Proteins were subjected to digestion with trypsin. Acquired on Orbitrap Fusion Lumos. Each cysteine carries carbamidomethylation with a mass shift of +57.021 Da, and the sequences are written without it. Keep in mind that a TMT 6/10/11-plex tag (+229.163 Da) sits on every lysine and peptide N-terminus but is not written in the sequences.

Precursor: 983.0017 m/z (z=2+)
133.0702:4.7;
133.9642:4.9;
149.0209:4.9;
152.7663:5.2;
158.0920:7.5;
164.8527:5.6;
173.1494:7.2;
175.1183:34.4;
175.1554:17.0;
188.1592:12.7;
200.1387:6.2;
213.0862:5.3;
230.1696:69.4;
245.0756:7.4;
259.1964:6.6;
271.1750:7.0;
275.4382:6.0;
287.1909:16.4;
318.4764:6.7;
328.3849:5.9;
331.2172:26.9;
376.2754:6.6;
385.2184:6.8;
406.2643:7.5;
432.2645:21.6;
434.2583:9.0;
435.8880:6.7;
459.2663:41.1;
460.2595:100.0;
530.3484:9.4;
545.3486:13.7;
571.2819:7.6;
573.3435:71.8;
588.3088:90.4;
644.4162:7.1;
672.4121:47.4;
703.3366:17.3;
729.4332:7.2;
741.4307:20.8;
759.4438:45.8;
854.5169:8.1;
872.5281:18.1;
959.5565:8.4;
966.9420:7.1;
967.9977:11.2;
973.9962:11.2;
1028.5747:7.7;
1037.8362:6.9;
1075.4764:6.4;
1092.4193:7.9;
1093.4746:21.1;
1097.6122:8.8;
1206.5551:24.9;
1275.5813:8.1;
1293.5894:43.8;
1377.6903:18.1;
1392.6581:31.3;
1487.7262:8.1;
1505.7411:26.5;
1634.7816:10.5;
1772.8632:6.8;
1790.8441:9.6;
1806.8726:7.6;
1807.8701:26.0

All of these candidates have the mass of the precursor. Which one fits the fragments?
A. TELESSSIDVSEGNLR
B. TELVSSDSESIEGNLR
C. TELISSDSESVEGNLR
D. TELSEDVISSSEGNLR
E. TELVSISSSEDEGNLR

Final answer: E, TELVSISSSEDEGNLR.

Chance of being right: 99%
Assignments: y1 = 175.12, y4 = 459.27, y5 = 588.31, y6 = 703.34, y10 = 1093.47, y11 = 1206.56, y12 = 1293.59, y13 = 1392.66, y14 = 1505.74, y15 = 1634.78, b1 = 331.22, b2 = 460.26, b3 = 573.34, b4 = 672.41, b5 = 759.44, b6 = 872.53, b7 = 959.56, b11 = 1377.69, y1-NH3 = 158.09, y2-NH3 = 271.18, y3-NH3 = 385.22, y5-NH3 = 571.28, y12-H2O = 1275.58, y14-H2O = 1487.73, b5-H2O = 741.43, b6-H2O = 854.52, b8-H2O = 1028.57, b15-H2O = 1772.86, a2 = 432.26, a3 = 545.35, a4 = 644.42, precursor-H2O^2 = 974.00, int(ED) = 245.08, intact tag = 230.17